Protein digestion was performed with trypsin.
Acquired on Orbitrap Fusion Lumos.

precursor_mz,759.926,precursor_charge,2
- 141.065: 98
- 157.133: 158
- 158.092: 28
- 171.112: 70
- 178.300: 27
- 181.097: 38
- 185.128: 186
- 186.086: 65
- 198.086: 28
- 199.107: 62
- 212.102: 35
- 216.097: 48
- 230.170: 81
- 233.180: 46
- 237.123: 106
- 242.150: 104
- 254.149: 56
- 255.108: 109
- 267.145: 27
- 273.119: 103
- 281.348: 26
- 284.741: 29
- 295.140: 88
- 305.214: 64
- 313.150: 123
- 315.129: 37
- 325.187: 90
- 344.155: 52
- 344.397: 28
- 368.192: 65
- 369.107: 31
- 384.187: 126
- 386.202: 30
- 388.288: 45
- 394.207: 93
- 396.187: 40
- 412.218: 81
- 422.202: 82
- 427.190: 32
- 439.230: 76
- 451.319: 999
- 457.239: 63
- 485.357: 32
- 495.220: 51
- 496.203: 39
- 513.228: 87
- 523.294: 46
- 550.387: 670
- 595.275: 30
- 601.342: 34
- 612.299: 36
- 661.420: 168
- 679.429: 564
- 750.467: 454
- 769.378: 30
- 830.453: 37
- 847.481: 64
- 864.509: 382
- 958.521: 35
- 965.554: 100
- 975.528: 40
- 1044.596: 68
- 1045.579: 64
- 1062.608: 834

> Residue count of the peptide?
12 residues long.

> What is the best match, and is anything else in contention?
ALGTNPTNAEVK[TMTpro]
Confidence: almost certain, 99%
Close rivals: nothing close

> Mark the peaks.
157.133 = a2; 158.092 = int. NA-CO; 171.112 = int. LG; 181.097 = int. PT-H2O; 185.128 = b2; 186.086 = int. NA; 198.086 = int. TN-H2O; 199.107 = int. PT; 212.102 = int. NP; 216.097 = int. TN; 242.150 = b3; 255.108 = int. GTN-H2O; 273.119 = int. GTN; 295.140 = int. TNP-H2O; 305.214 = tag ion; 313.150 = int. TNP; 315.129 = int. NAE; 325.187 = b4-H2O; 384.187 = int. PTNA; 386.202 = int. LGTN; 427.190 = int. NPTN; 439.230 = b5-H2O; 451.319 = y1; 457.239 = b5; 513.228 = int. PTNAE; 523.294 = y7-NH3^2; 550.387 = y2; 612.299 = int. PTNAEV; 661.420 = y3-H2O; 679.429 = y3; 750.467 = y4; 769.378 = b8; 847.481 = y5-NH3; 864.509 = y5; 965.554 = y6; 1044.596 = y7-H2O; 1045.579 = y7-NH3; 1062.608 = y7

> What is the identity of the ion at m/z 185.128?
The identity of the m/z 185.128 peak is b2: the first 2 residues (AL), charge 1+.